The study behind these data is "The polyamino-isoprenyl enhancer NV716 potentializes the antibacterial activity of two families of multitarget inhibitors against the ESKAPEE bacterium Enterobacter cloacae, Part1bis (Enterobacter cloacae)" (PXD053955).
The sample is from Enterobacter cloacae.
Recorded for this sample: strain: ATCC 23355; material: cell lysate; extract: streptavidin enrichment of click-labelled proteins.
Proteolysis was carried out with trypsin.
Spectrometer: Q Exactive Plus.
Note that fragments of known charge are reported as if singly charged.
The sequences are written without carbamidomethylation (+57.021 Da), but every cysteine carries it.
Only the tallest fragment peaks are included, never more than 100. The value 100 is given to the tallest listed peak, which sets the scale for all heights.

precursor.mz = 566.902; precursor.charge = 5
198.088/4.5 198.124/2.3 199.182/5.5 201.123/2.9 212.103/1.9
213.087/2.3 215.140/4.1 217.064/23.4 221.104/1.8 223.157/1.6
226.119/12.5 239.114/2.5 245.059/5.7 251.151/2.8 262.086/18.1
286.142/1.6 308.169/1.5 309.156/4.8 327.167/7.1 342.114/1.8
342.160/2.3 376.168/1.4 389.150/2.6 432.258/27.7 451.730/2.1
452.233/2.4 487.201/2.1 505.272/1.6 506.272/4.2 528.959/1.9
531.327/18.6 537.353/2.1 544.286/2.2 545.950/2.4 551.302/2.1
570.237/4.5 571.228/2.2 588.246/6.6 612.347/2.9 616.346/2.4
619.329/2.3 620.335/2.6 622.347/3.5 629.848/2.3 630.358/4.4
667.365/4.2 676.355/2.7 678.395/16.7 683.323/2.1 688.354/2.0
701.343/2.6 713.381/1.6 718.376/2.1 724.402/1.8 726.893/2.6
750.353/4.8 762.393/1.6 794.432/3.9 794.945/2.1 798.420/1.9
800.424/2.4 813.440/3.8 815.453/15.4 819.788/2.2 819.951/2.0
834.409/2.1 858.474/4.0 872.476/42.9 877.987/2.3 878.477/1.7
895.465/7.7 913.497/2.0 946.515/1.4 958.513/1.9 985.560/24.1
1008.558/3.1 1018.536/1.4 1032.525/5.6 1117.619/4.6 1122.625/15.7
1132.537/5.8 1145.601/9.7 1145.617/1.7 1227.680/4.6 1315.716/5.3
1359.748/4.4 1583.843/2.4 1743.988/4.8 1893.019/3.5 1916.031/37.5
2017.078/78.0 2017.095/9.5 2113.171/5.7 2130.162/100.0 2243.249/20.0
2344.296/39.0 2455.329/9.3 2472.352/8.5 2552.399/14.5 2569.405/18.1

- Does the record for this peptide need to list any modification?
  Yes, the following: oxidation on M1.

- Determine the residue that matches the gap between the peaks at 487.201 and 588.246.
  For a gap of 101.045, the match is threonine (T), with residue mass 101.048.

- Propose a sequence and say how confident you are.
  1) M(ox)NPQTILTGDRPTGPLHLGHFVGSLR	high, 99%

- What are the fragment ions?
  y(4) 432.258, y(5) 531.327, y(6) 678.395, y(7) 815.453, y(8) 872.476, y(9) 985.560, y(10) 1122.625, y(16) 1743.988, y(17)^3 620.335, y(18) 1916.031, y(18)^2 958.513, y(19) 2017.078, y(20) 2130.162, y(21) 2243.249, y(22) 2344.296, y(23) 2472.352, y(24) 2569.405, b(2) 262.086, b(4) 487.201, b(5) 588.246, b(20)^3 718.376, b(22)^3 800.424, y(7)-NH3 798.420, y(23)-NH3 2455.329, y(23)-H2O^2 1227.680, y(24)-NH3 2552.399, b(2)-CH4SO 198.088, b(2)-NH3 245.059, b(3)-NH3 342.114, b(5)-H2O 570.237, b(6)-H2O 683.323, internal PQ-CO 198.124, internal SL 201.123, internal NP 212.103, internal TI 215.140, internal LH-CO 223.157, internal PQ 226.119, internal LH 251.151, internal PQT-H2O 309.156, internal PQT 327.167

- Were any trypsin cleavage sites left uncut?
  None.